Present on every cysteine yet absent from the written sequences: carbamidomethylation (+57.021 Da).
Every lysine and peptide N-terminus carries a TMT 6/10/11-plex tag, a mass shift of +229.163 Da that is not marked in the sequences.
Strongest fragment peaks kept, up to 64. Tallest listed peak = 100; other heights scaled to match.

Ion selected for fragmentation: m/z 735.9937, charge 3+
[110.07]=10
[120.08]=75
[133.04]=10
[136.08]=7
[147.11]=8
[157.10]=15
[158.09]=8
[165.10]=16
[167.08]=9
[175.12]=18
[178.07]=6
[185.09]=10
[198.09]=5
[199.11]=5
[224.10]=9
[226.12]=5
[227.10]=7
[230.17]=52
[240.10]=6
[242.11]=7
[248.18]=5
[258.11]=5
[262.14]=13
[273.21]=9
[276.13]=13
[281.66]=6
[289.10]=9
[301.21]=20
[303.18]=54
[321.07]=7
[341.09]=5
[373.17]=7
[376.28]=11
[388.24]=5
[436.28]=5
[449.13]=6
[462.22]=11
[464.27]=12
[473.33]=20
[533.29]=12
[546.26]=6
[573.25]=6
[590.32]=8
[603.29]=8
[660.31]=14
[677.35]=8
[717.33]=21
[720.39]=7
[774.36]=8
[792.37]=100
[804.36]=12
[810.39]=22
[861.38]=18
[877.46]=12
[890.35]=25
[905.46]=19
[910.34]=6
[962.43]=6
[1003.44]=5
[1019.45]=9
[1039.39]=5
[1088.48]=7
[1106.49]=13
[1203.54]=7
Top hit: AYS(+79.97)GSDLPSGTGSGGGGADGAR
Probability correct: 0.70
Alternatives: AYSGS(+79.97)DLPSGTGSGGGGADGAR [0.30]
Protein match: E3 ubiquitin-protein ligase ZNRF2 (Znrf2, Q71FD5); Position in protein: 16-37; Measured neutral mass: 2204.959 Da
Identified fragments (best match):
[110.07]=10 "?"
[120.08]=75 "?"
[133.04]=10 "?"
[136.08]=7 "imm. Y"
[147.11]=8 "?"
[157.10]=15 "PS-CO internal"
[158.09]=8 "y1-NH3"
[165.10]=16 "?"
[167.08]=9 "PS-H2O internal"
[175.12]=18 "y1"
[178.07]=6 "?"
[185.09]=10 "PS internal"
[198.09]=5 "?"
[199.11]=5 "?"
[224.10]=9 "PSG-H2O internal"
[226.12]=5 "?"
[227.10]=7 "?"
[230.17]=52 "tag ion"
[240.10]=6 "?"
[242.11]=7 "PSG internal"
[248.18]=5 "?"
[258.11]=5 "?"
[262.14]=13 "?"
[273.21]=9 "a1"
[276.13]=13 "?"
[281.66]=6 "?"
[289.10]=9 "?"
[301.21]=20 "b1"
[303.18]=54 "y3"
[321.07]=7 "?"
[341.09]=5 "?"
[373.17]=7 "GSDL internal"
[376.28]=11 "?"
[388.24]=5 "?"
[436.28]=5 "a2"
[449.13]=6 "?"
[462.22]=11 "?"
[464.27]=12 "b2"
[473.33]=20 "?"
[533.29]=12 "b3-H3PO4"
[546.26]=6 "y6"
[573.25]=6 "?"
[590.32]=8 "b4-H3PO4"
[603.29]=8 "y7"
[660.31]=14 "y8"
[677.35]=8 "b5-H3PO4"
[717.33]=21 "y9"
[720.39]=7 "?"
[774.36]=8 "?"
[792.37]=100 "b6-H3PO4"
[804.36]=12 "y10"
[810.39]=22 "?"
[861.38]=18 "y11"
[877.46]=12 "?"
[890.35]=25 "b6"
[905.46]=19 "b7-H3PO4"
[910.34]=6 "?"
[962.43]=6 "y12"
[1003.44]=5 "b7"
[1019.45]=9 "y13"
[1039.39]=5 "?"
[1088.48]=7 "y14-H2O"
[1106.49]=13 "y14"
[1203.54]=7 "y15"

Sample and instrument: Material from Mus musculus was analysed. Sample details: strain: C57BL/6J; material: pancreatic islets.